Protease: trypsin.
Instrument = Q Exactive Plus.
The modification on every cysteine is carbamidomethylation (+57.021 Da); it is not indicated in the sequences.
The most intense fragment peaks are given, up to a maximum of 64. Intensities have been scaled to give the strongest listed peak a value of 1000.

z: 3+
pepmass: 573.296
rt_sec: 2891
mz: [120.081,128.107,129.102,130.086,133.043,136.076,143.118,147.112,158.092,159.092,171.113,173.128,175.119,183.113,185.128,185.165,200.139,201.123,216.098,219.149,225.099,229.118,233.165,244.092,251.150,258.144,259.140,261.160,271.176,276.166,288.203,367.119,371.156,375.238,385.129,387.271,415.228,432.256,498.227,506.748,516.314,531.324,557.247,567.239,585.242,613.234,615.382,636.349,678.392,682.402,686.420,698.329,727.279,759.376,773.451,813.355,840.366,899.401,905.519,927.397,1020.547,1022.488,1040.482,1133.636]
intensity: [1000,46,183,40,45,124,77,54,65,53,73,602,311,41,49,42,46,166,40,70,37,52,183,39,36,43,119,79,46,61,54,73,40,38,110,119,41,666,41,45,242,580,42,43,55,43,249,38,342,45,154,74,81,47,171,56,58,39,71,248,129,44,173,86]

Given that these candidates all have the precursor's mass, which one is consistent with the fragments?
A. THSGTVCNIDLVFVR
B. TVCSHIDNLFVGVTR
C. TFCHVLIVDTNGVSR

Candidate B.

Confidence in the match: high
Assignments: 120.081 [immonium F], 133.043 [immonium C(cam)], 158.092 [y1-NH3], 173.128 [a2], 175.119 [y1], 183.113 [b2-H2O], 201.123 [b2], 225.099 [int SH], 229.118 [int ID], 233.165 [int LF-CO], 251.150 [int HI], 258.144 [int GVT], 259.140 [y2-NH3], 261.160 [int LF], 276.166 [y2], 367.119 [int CSH-H2O], 375.238 [y3], 385.129 [int CSH], 415.228 [y4-NH3], 432.256 [y4], 531.324 [y5], 557.247 [a5], 567.239 [b5-H2O], 585.242 [b5], 678.392 [y6], 698.329 [b6], 759.376 [y13²⁺], 813.355 [b7], 899.401 [a8], 905.519 [y8], 927.397 [b8], 1020.547 [y9], 1040.482 [b9], 1133.636 [y10]